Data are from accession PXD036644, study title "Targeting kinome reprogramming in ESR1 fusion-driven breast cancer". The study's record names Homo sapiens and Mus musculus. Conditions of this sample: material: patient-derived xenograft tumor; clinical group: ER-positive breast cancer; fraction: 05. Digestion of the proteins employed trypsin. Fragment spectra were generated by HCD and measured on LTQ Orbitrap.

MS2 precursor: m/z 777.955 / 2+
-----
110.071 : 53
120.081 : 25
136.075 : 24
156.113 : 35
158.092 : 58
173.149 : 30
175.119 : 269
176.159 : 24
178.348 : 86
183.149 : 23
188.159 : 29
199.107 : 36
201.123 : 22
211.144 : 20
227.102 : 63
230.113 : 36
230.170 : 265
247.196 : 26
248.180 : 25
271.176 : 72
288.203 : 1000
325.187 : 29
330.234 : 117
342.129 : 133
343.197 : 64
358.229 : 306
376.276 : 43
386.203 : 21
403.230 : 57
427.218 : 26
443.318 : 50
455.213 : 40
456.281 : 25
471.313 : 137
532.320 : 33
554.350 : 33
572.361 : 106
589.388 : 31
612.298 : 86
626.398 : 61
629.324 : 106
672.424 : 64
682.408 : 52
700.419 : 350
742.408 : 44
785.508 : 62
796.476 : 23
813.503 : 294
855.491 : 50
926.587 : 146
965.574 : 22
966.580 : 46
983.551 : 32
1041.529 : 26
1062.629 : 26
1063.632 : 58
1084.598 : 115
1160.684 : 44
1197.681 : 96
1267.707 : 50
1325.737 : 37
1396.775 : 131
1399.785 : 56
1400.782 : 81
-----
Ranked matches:
#1 (tmt)-QITQLLPEDLR	0.99
Formula: C66[13C]4H120N17[15N]O21
Calculated monoisotopic mass: 1553.8980 Da
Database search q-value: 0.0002
Neutral mass: 1553.895 Da
Annotation:
-----
110.071 : 53 ?
120.081 : 25 ?
136.075 : 24 ?
156.113 : 35 ?
158.092 : 58 y1-NH3
173.149 : 30 ?
175.119 : 269 y1
176.159 : 24 ?
178.348 : 86 ?
183.149 : 23 int. LP-CO
188.159 : 29 ?
199.107 : 36 int. PE-CO
201.123 : 22 ?
211.144 : 20 int. LP
227.102 : 63 int. PE
230.113 : 36 int. TQ
230.170 : 265 whole tag
247.196 : 26 ?
248.180 : 25 ?
271.176 : 72 y2-NH3
288.203 : 1000 y2
325.187 : 29 int. ITQ-H2O
330.234 : 117 a1
342.129 : 133 int. PED
343.197 : 64 int. ITQ
358.229 : 306 b1
376.276 : 43 ?
386.203 : 21 y3-NH3
403.230 : 57 y3
427.218 : 26 ?
443.318 : 50 a2
455.213 : 40 int. LPED
456.281 : 25 int. ITQL
471.313 : 137 b2
532.320 : 33 ?
554.350 : 33 b3-H2O
572.361 : 106 b3
589.388 : 31 ?
612.298 : 86 y5-NH3
626.398 : 61 ?
629.324 : 106 y5
672.424 : 64 a4
682.408 : 52 b4-H2O
700.419 : 350 b4
742.408 : 44 y6
785.508 : 62 a5
796.476 : 23 b5-NH3
813.503 : 294 b5
855.491 : 50 y7
926.587 : 146 b6
965.574 : 22 ?
966.580 : 46 ?
983.551 : 32 y8
1041.529 : 26 ?
1062.629 : 26 ?
1063.632 : 58 ?
1084.598 : 115 y9
1160.684 : 44 ?
1197.681 : 96 y10
1267.707 : 50 b9
1325.737 : 37 ?
1396.775 : 131 ?
1399.785 : 56 ?
1400.782 : 81 ?
-----